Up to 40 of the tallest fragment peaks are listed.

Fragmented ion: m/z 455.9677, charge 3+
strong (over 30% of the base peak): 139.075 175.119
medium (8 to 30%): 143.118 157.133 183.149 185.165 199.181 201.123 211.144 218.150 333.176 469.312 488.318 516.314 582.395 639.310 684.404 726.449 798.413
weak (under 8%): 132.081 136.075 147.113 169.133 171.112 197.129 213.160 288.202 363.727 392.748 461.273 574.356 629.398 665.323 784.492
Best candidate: KGILGLPLIKN(+0.98)AK, probability 0.98
Modifications: deamidation on N11
Intensity explained: 22%
Measured neutral mass: 1364.881 Da
Ion assignments: {"b6": 582.395, "y2-NH3": 201.123, "y2": 218.150, "b5": 469.312, "y3": 333.176, "y7": 784.492, "y7++": 392.748, "y1": 147.113, "y4": 461.273, "y5": 574.356}

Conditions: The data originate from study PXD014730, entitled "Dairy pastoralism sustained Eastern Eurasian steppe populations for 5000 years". Recorded for this sample: organism: Homo sapiens (ancient); material: dental calculus; extract: demineralized, SP3 protein extraction. The protease here was trypsin. The measurements were made on Q Exactive.